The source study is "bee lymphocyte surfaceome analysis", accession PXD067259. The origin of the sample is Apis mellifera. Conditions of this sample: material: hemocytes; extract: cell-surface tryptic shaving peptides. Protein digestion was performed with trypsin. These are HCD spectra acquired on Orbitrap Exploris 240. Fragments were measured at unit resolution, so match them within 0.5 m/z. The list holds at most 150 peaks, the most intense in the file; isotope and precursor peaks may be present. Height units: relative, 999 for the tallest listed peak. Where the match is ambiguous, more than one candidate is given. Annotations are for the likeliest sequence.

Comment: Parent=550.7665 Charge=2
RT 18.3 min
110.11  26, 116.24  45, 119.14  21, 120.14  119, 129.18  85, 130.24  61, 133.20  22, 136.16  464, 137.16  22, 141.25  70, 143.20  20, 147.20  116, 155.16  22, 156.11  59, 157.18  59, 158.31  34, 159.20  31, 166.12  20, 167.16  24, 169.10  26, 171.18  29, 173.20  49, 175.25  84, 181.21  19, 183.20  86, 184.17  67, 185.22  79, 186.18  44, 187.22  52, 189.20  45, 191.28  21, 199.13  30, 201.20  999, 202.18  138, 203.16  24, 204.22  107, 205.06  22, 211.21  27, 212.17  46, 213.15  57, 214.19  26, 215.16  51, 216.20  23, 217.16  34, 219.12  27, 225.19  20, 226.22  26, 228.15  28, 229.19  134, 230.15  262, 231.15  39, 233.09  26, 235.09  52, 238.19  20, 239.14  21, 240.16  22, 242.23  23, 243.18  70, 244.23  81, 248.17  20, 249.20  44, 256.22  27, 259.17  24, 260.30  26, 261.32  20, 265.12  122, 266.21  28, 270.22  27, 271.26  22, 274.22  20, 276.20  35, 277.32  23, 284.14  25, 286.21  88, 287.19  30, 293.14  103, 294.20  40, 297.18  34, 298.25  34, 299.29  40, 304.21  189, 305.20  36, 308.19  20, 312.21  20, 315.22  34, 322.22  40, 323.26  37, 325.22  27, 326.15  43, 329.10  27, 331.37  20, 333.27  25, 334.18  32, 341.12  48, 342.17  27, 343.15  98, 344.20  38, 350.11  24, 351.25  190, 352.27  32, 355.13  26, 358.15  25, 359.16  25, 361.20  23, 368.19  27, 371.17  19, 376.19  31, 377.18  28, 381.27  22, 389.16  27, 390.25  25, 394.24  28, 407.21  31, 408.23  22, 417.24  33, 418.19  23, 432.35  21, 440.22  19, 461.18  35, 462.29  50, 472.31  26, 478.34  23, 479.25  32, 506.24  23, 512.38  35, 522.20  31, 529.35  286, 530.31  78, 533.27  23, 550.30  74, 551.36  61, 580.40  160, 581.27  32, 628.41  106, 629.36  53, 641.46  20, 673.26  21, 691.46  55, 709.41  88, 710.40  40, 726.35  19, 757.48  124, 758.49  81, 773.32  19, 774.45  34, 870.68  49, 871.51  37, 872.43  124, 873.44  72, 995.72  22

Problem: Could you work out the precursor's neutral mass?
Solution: By the relation M = (m/z − 1.00728) × 2, M is 1099.518 Da.

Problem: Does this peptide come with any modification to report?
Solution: No, none to report.

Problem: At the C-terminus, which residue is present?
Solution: The residue is lysine (K).

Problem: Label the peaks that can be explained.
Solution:
120.14,immonium F
129.18,y1-18
136.16,immonium Y
147.20,y1
201.20,a2
204.22,y2
211.21,b2-18
229.19,b2
333.27,y3-18
351.25,y3
352.27,y3+i
580.40,y5
581.27,y5+i
709.41,y6
710.40,y6+i
872.43,y7
873.44,y7+i

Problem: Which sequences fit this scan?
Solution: DIYETQFGK
Confidence: confident, 99%